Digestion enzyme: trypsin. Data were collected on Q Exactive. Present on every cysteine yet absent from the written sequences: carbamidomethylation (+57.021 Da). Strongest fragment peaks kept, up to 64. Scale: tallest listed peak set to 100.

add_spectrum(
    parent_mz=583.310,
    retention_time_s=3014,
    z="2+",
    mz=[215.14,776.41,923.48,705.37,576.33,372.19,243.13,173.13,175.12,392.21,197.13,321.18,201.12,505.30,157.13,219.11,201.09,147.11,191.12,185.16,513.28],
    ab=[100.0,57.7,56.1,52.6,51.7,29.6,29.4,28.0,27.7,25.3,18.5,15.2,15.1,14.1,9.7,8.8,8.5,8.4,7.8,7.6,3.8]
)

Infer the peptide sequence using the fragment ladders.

The precursor ion at m/z 583.310 carries charge 2+, so its neutral mass is 1164.605 Da.

y ions read from the C-terminal end; the starting point is water plus a proton (19.018):
y1 147.11: +128.09 = K
y3 321.18: +174.07 = a mass that would fit S + S
y4 392.21: +71.03 = A
y5 505.30: +113.09 = L/I
y6 576.33: +71.03 = A
y7 705.37: +129.04 = a mass that would fit E
y8 776.41: +71.04 = A
y9 923.48: +147.07 = F
From the last y ion to the whole peptide (MH+): 242.13 = a gap, perhaps E + L/I, or K + N

So far the sequence reads [242.13]FA[129.04]ALA[174.07]K, with masses in place of the unread parts. Read L as L or I.

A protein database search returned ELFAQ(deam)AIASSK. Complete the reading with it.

- EL: calculated 242.127, observed 242.13
- Q(deam): calculated 129.043, observed 129.04
- SS: calculated 174.064, observed 174.07
Total: 1164.603 Da calculated, 1164.605 Da from the precursor.

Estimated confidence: confident
Explained peaks: y1+ = 147.11 | FA-CO internal = 191.12 | AQ(deam) internal = 201.09 | a2+ = 215.14 | FA internal = 219.11 | b2+ = 243.13 | y3+ = 321.18 | b3-H2O+ = 372.19 | y4+ = 392.21 | y5+ = 505.30 | y6+ = 576.33 | y7+ = 705.37 | y8+ = 776.41 | y9+ = 923.48